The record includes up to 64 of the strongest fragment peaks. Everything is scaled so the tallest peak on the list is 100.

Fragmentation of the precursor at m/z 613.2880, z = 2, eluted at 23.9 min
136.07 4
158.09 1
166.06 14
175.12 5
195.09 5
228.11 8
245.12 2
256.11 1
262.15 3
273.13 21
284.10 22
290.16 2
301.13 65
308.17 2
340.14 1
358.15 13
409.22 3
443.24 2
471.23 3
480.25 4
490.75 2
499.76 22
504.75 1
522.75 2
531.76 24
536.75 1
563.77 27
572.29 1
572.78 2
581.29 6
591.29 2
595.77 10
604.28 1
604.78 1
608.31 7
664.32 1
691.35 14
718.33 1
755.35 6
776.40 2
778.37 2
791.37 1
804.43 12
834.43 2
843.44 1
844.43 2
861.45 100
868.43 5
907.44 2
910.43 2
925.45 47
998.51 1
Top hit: YHGLM[+15.9949]QAFSR
Confidence: 99%
Modified residues: oxidation on M5; Molecular formula: C54H80N16O15S; Matched intensity: 78%; Bond coverage: 9 of 9; Neutral mass: 1224.561 Da; Residues whose order the peaks leave open: none
Peak identities: 136.07 -> imm Y, 158.09 -> y1-NH3, 175.12 -> y1, 195.09 -> internal HG, 245.12 -> y2-NH3, 262.15 -> y2, 273.13 -> a2, 301.13 -> b2, 308.17 -> internal HGL, 340.14 -> b3-H2O, 358.15 -> b3, 409.22 -> y3, 443.24 -> a4, 471.23 -> b4, 480.25 -> y4, 499.76 -> y9-CH4SO^2+, 522.75 -> y9-H2O^2+, 531.76 -> y9^2+, 581.29 -> p-CH4SO^2+, 591.29 -> y5-NH3, 604.28 -> p-H2O^2+, 604.78 -> p-H2O^2+ isotope, 608.31 -> y5, 691.35 -> y6-CH4SO, 755.35 -> y6, 804.43 -> y7-CH4SO, 861.45 -> y8-CH4SO, 868.43 -> y7, 907.44 -> y8-H2O, 925.45 -> y8, 998.51 -> y9-CH4SO

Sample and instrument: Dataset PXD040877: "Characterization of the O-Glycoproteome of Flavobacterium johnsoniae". The sample was taken from Flavobacterium johnsoniae UW101. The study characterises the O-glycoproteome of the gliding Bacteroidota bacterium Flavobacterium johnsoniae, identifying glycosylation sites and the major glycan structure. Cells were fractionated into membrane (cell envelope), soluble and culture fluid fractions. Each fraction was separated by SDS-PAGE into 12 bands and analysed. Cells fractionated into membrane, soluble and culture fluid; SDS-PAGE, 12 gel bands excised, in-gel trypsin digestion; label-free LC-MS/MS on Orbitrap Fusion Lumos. Conditions of this sample: strain: UW101; material: soluble fraction; extract: SDS-PAGE gel bands, trypsin digest. Enzymatic digestion was performed using trypsin. The peptides were measured on Orbitrap Fusion Lumos.